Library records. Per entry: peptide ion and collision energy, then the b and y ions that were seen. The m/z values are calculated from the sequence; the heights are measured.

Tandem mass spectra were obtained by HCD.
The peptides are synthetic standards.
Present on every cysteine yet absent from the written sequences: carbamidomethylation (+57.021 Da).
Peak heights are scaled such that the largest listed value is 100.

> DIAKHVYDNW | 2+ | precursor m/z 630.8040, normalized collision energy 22
205.097; 50 "y1+" | 229.118; 39 "b2+" | 300.155; 11 "b3+" | 319.140; 53 "y2+" | 414.224; 3 "b7++" | 428.250; 6 "b4+" | 434.167; 20 "y3+" | 471.738; 15 "b8++" | 516.749; 49 "y8++" | 528.759; 100 "b9++" |
565.309; 9 "b5+" | 573.291; 32 "y9++" | 597.230; 43 "y4+" | 664.378; 86 "b6+" | 696.299; 8 "y5+" | 827.441; 49 "b7+" | 833.358; 20 "y6+" | 942.468; 63 "b8+" | 961.453; 21 "y7+" | 1032.490; 52 "y8+" |
1056.511; 48 "b9+"

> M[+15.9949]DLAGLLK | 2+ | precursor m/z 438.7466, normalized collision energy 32
147.113; 59 "y1+" | 260.197; 47 "y2+" | 263.070; 41 "b2+" | 373.281; 9 "y3+" | 376.154; 16 "b3+" | 430.302; 51 "y4+" | 447.191; 1 "b4+" | 501.340; 100 "y5+" | 504.212; 3 "b5+" | 614.424; 37 "y6+" |
617.296; 2 "b6+" | 729.451; 30 "y7+"

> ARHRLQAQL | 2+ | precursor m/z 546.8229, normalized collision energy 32
132.102; 7 "y1+" | 228.146; 27 "b2+" | 260.160; 16 "y2+" | 261.156; 9 "b4++" | 317.698; 12 "b5++" | 331.198; 8 "y3+" | 381.728; 25 "b6++" | 417.246; 50 "b7++" | 433.254; 7 "y7++" | 459.256; 18 "y4+" |
481.276; 52 "b8++" | 521.306; 11 "b4+" | 865.500; 100 "y7+"

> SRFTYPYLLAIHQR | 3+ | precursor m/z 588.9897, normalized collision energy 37
175.119; 28 "y1+" | 220.622; 18 "y3++" | 244.140; 4 "b2+" | 246.632; 1 "b4++" | 277.164; 8 "y4++" | 303.178; 19 "y2+" | 312.682; 8 "y5++" | 328.164; 2 "b5++" | 369.224; 6 "y6++" | 376.690; 26 "b6++" |
391.209; 2 "b3+" | 425.767; 1 "y7++" | 440.236; 47 "y3+" | 458.222; 4 "b7++" | 492.257; 17 "b4+" | 514.764; 4 "b8++" | 553.320; 45 "y4+" | 571.306; 2 "b9++" | 624.358; 94 "y5+" | 655.320; 100 "b5+" |
737.442; 74 "y6+" | 752.373; 3 "b6+" | 850.526; 30 "y7+" | 915.436; 63 "b7+" | 1013.589; 9 "y8+" | 1028.520; 23 "b8+" | 1110.642; 3 "y9+" | 1141.604; 3 "b9+" | 1212.641; 3 "b10+" | 1325.725; 1 "b11+"

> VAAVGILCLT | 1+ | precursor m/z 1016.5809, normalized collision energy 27
171.113; 3 "b2+" | 233.150; 1 "y2+" | 242.150; 13 "b3+" | 341.218; 23 "b4+" | 393.180; 20 "y3+" | 398.240; 38 "b5+" | 506.264; 17 "y4+" | 511.324; 100 "b6+" | 619.348; 4 "y5+" | 624.408; 52 "b7+" |
676.370; 14 "y6+" | 775.438; 16 "y7+" | 784.439; 45 "b8+" | 846.475; 9 "y8+" | 897.523; 22 "b9+" | 917.512; 1 "y9+"

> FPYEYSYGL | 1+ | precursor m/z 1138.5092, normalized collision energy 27
189.123; 2 "y2+" | 245.128; 20 "b2+" | 352.187; 13 "y3+" | 408.192; 23 "b3+" | 439.219; 5 "y4+" | 537.234; 100 "b4+" | 602.282; 16 "y5+" | 700.298; 95 "b5+" | 731.325; 12 "y6+" | 787.330; 68 "b6+" |
894.388; 5 "y7+" | 950.393; 57 "b7+" | 991.441; 29 "y8+" | 1007.415; 32 "b8+"

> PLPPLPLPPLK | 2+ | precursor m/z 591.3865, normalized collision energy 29
147.113; 39 "y1+" | 211.144; 47 "b2+" | 260.197; 10 "y2+" | 308.197; 65 "b3+" | 357.250; 57 "y3+" | 405.250; 9 "b4+" | 437.792; 95 "y8++" | 486.318; 52 "y9++" | 518.334; 9 "b5+" | 542.860; 15 "y10++" |
567.386; 9 "y5+" | 615.386; 11 "b6+" | 777.523; 14 "y7+" | 825.523; 84 "b8+" | 874.576; 100 "y8+" | 1035.660; 24 "b10+" | 1084.713; 18 "y10+"

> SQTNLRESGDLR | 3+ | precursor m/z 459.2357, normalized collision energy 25
175.119; 1 "y1+" | 216.098; 18 "b2+" | 288.203; 29 "y2+" | 317.146; 1 "b3+" | 403.230; 1 "y3+" | 415.212; 1 "b7++" | 416.717; 3 "y7++" | 460.251; 1 "y4+" | 473.259; 4 "y8++" | 530.281; 13 "y9++" |
544.752; 1 "b10++" | 547.283; 1 "y5+" | 580.805; 100 "y10++" | 644.834; 3 "y11++" | 676.326; 1 "y6+"

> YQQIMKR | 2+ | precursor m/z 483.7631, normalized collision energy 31
175.119; 20 "y1+" | 292.129; 33 "b2+" | 303.214; 7 "y2+" | 338.202; 3 "y5++" | 402.231; 12 "y6++" | 420.188; 9 "b3+" | 434.254; 19 "y3+" | 533.272; 2 "b4+" | 547.338; 31 "y4+" | 664.312; 1 "b5+" |
675.397; 100 "y5+" | 803.456; 12 "y6+"

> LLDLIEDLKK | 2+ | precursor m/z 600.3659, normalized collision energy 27
147.113; 5 "y1+" | 227.175; 30 "b2+" | 275.208; 3 "y2+" | 342.202; 34 "b3+" | 388.292; 6 "y3+" | 429.768; 3 "y7++" | 455.286; 15 "b4+" | 487.282; 24 "y8++" | 503.319; 6 "y4+" | 543.824; 21 "y9++" |
568.370; 2 "b5+" | 632.361; 23 "y5+" | 697.413; 1 "b6+" | 745.445; 33 "y6+" | 812.440; 4 "b7+" | 858.529; 20 "y7+" | 925.524; 2 "b8+" | 973.556; 100 "y8+" | 1086.641; 10 "y9+"

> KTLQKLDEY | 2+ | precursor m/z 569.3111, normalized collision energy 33
182.081; 79 "y1+" | 230.150; 25 "b2+" | 311.124; 15 "y2+" | 343.234; 15 "b3+" | 356.739; 3 "b6++" | 414.253; 29 "b7++" | 426.151; 9 "y3+" | 471.293; 34 "b4+" | 478.774; 38 "b8++" | 539.235; 5 "y4+" |
599.388; 39 "b5+" | 667.330; 100 "y5+" | 712.472; 28 "b6+" | 795.388; 48 "y6+" | 827.499; 49 "b7+" | 908.472; 80 "y7+" | 956.541; 23 "b8+" | 1009.520; 79 "y8+"

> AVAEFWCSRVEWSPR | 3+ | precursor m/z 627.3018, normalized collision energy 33
171.113; 26 "b2+" | 175.119; 9 "y1+" | 242.150; 8 "b3+" | 272.172; 3 "y2+" | 359.204; 2 "y3+" | 371.193; 1 "b4+" | 508.767; 2 "y8++" | 545.283; 7 "y4+" | 588.783; 12 "y9++" | 674.326; 2 "y5+" |
681.822; 24 "y10++" | 755.356; 43 "y11++" | 773.394; 2 "y6+" | 819.878; 25 "y12++" | 855.396; 100 "y13++" | 904.930; 2 "y14++"